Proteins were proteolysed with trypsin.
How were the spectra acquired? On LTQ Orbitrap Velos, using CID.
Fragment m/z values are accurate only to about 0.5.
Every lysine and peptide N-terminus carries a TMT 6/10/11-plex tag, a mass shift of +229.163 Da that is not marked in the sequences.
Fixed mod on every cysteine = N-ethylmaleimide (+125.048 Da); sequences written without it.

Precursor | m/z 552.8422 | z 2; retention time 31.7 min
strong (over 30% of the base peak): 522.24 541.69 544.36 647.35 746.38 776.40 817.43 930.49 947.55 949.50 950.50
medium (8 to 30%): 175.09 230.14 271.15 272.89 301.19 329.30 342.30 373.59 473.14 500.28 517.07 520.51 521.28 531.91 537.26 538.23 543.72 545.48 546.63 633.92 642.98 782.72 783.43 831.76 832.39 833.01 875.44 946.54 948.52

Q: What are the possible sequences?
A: VGNFVALR (prob. 99%)

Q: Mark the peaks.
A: y1 = 175.09; y2-NH3 = 271.15; a1 = 301.19; b1 = 329.30; b3 = 500.28; prec-H2O 2+ = 543.72; b4 = 647.35; b5 = 746.38; y7 = 776.40; b6 = 817.43; b7 = 930.49

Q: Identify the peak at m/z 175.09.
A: The peak at m/z 175.09 is the ion y1, which here means the last residue (R), charge 1+.

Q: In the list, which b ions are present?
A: b1, b3, b4, b5, b6 and b7.